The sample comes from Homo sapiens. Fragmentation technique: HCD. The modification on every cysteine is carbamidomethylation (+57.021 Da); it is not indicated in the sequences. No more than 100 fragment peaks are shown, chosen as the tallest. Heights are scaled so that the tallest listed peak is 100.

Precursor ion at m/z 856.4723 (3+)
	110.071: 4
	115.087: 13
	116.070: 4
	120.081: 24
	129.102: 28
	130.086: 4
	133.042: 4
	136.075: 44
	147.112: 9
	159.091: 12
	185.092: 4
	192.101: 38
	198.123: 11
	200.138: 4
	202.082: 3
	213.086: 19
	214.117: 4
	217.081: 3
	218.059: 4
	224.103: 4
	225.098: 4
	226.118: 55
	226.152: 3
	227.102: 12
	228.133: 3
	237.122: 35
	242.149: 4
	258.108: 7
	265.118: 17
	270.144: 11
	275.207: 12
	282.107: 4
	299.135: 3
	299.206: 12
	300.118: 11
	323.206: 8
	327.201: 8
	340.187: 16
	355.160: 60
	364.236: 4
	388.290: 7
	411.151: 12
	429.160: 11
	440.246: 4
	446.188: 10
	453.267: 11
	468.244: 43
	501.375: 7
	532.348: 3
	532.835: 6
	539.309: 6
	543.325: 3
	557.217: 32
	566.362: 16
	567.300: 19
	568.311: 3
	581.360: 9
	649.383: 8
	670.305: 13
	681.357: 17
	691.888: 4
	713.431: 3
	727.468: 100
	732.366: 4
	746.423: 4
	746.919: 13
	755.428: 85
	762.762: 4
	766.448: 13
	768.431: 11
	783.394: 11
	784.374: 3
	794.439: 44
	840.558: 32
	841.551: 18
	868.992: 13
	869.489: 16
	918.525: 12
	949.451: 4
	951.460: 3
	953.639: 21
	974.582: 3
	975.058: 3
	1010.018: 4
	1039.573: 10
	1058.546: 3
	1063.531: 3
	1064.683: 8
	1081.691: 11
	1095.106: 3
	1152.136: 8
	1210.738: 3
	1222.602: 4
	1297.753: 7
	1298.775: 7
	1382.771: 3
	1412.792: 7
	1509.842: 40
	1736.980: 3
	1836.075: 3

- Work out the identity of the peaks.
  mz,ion
147.11,y1
275.21,y2
388.29,y3
501.38,y4
727.47,y6
364.24,y6++
840.56,y7
953.64,y8
1081.69,y9
1210.74,y10
1297.75,y11
649.38,y11++
1412.79,y12
1509.84,y13
755.43,y13++
1736.98,y16
868.99,y16++
918.53,y17++
975.06,y18++
1039.57,y19++
1152.14,y21++
768.43,y21+++
265.12,b2
732.37,b6
1058.55,b10
129.10,y1-H2O
130.09,y1-NH3
1064.68,y9-NH3
532.35,y9-H2O++
532.84,y9-NH3++
746.42,y13-H2O++
746.92,y13-NH3++
1095.11,y20-NH3++
237.12,a2
185.09,int PD-CO
198.12,int PQ-CO
213.09,int PD
214.12,int VGG
217.08,int SE
226.12,int PQ
227.10,int PE
228.13,int GGI
242.15,int QL
258.11,int QE
282.11,int PDS-H2O
300.12,int PDS
327.20,int IVGG
340.19,int LPE
355.16,int PQE
429.16,int PDSE
453.27,int LLPE
468.24,int PQEI
557.22,int PDSEQ
581.36,int PELLK
670.31,int PDSEQL
136.08,imm Y
869.49,y16++ isotope

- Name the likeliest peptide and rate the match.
  1. YTPQEIVGGIPDSEQLLPELLKK (99%)